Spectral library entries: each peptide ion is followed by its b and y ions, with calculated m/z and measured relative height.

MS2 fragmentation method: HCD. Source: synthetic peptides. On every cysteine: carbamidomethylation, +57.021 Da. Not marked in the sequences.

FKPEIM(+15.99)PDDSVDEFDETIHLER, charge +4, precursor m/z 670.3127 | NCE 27
175.1190 67 y(1); 276.1707 273 b(2); 304.1616 75 y(2);
308.1787 23 b(5)^2; 381.6964 245 b(6)^2; 384.7218 44 y(6)^2;
417.2456 105 y(3); 449.2431 44 y(7)^2; 487.7362 44 b(8)^2;
506.7565 111 y(8)^2; 545.2497 44 b(9)^2; 554.3045 283 y(4);
580.2908 320 y(9)^2; 588.7657 80 b(10)^2; 615.3501 164 b(5);
638.2999 41 b(11)^2; 639.6218 559 y(16)^3; 644.8120 172 y(10)^2;
667.3886 80 y(5); 688.6336 99 y(17)^3; 702.3255 999 y(11)^2;
751.8597 215 y(12)^2; 762.3855 280 b(6); 768.4363 90 y(6);
795.3757 168 y(13)^2; 801.6934 285 y(20)^3; 844.3917 44 y(21)^3;
852.8892 251 y(14)^2; 897.4789 132 y(7); 910.4026 97 y(15)^2;
958.9291 697 y(16)^2; 1012.5058 124 y(8); 1089.4921 64 b(9);
1159.5742 95 y(9); 1176.5242 90 b(10); 1403.6438 47 y(11)

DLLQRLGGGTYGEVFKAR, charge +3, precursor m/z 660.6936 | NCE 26
175.1190 120 y(1); 229.1183 614 b(2); 246.1561 137 y(2);
261.1634 89 y(4)^2; 310.6976 266 y(5)^2; 313.6847 20 b(5)^2;
342.2024 223 b(3); 374.2510 207 y(3); 375.2189 135 y(6)^2;
403.7296 432 y(7)^2; 427.2481 21 b(8)^2; 455.7589 38 b(9)^2;
470.2609 45 b(4); 485.2613 659 y(8)^2; 506.2827 230 b(10)^2;
521.3195 829 y(4); 535.7851 202 y(9)^2; 564.2958 116 y(10)^2;
587.8144 115 b(11)^2; 592.8066 124 y(11)^2; 616.3251 107 b(12)^2;
620.3879 541 y(5); 626.3621 160 b(5); 677.8593 116 y(13)^2;
680.8464 342 b(13)^2; 730.3806 78 b(14)^2; 739.4461 144 b(6);
749.4304 283 y(6); 755.9099 257 y(14)^2; 796.4676 114 b(7);
806.4519 940 y(7); 819.9391 734 y(15)^2; 853.4890 69 b(8);
867.9623 88 b(16)^2; 876.4812 999 y(16)^2; 903.4809 57 b(17)^2;
910.5105 153 b(9); 969.5153 256 y(8); 1011.5582 378 b(10);
1174.6215 98 b(11); 1231.6429 36 b(12); 1360.6855 50 b(13)

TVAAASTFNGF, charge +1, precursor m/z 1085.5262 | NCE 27
201.1234 236 b(2); 223.1077 40 y(2); 272.1605 560 b(3);
337.1506 603 y(3); 343.1976 921 b(4); 414.2347 999 b(5);
484.2191 261 y(4); 501.2667 323 b(6); 585.2667 386 y(5);
602.3144 245 b(7); 672.2988 517 y(6); 743.3359 260 y(7);
749.3828 198 b(8); 814.3730 283 y(8); 863.4258 205 b(9);
885.4101 348 y(9); 920.4472 559 b(10)